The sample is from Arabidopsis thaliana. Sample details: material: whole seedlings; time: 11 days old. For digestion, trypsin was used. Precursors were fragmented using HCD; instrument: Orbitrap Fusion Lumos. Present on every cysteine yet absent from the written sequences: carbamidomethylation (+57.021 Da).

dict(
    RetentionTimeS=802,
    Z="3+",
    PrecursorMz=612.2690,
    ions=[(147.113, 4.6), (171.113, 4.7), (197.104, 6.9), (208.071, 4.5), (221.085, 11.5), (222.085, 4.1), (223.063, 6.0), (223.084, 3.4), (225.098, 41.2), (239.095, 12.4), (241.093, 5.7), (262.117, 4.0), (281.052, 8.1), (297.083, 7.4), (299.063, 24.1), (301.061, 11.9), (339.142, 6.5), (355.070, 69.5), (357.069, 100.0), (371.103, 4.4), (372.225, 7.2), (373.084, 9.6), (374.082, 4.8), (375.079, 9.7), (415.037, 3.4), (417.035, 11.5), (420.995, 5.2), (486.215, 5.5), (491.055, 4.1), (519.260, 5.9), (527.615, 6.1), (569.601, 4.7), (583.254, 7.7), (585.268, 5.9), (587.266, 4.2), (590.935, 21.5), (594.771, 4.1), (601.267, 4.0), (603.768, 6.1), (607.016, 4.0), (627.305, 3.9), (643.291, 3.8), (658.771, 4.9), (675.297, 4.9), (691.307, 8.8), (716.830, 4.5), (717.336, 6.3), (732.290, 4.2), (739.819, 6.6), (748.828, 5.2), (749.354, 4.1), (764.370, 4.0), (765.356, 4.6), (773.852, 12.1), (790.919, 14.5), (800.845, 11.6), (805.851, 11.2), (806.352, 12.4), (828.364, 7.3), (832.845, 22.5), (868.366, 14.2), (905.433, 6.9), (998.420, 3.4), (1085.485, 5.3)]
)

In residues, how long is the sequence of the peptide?
The peptide is 16 residues long.

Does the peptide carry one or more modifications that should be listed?
Yes. Reportable: oxidation on M9 and oxidation on M13.

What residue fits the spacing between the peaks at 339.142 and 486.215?
The residue matching the gap of 147.073 is phenylalanine (F), residue mass 147.068.

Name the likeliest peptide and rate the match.
1. SHNFTVSSM(ox)HGDM(ox)PQK - 99%

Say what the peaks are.
y1 147.113, y3 372.225, y4 519.260, y6 691.307, y7 828.364, y12²⁺ 675.297, y13²⁺ 748.828, y14²⁺ 805.851, y15³⁺ 583.254, b2 225.098, b3 339.142, b4 486.215, b12²⁺ 658.771, b13²⁺ 732.290, y7-CH4SO 764.370, y13-CH4SO²⁺ 716.830, y13-H2O²⁺ 739.819, y14-CH4SO²⁺ 773.852, a2 197.104, precursor-CH4SO³⁺ 590.935, y13-CH4SO²⁺+i 717.336, y14²⁺+i 806.352